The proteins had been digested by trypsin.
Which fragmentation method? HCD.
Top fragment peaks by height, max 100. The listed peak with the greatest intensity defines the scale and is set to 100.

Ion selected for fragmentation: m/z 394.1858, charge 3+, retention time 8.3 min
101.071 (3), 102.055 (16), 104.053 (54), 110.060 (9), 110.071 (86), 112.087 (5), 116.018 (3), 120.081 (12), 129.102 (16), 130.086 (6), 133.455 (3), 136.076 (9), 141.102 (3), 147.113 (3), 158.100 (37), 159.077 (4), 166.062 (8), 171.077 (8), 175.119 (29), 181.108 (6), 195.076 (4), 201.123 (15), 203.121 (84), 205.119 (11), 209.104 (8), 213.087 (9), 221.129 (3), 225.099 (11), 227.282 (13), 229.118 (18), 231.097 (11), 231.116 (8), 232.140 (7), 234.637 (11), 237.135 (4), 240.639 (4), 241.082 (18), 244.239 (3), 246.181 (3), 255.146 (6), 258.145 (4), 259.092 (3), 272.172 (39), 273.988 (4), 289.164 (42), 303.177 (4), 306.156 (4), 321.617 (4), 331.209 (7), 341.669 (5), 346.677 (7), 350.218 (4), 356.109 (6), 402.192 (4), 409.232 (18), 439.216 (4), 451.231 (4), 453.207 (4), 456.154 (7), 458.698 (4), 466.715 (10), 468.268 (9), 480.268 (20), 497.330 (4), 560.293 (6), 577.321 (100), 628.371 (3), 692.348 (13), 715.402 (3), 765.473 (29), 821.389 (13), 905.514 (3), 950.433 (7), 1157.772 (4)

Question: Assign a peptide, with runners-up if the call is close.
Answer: MVEEDPAHPR
Certainty: 0.99

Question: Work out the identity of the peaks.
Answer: {"y1": 175.119, "y2": 272.172, "y3": 409.232, "y3^2+": 205.119, "y4": 480.268, "y4^2+": 240.639, "y5": 577.321, "y5^2+": 289.164, "y6": 692.348, "y6^2+": 346.677, "y7": 821.389, "y8": 950.433, "b2": 231.116, "y2-17": 255.146, "y5-17": 560.293, "y7-18^2+": 402.192, "y8-18^2+": 466.715, "a2": 203.121, "internal AH-28": 181.108, "internal VE-28": 201.123, "internal AH": 209.104, "internal DP": 213.087, "internal VE": 229.118, "internal EE-28": 231.097, "internal EE-18": 241.082, "internal EE": 259.092, "internal PAH": 306.156, "immonium E": 102.055, "immonium M": 104.053, "immonium H": 110.071, "immonium R-17": 112.087}

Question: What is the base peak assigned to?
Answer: The m/z 577.321 peak is y5, meaning the last 5 residues (PAHPR), charge 1+.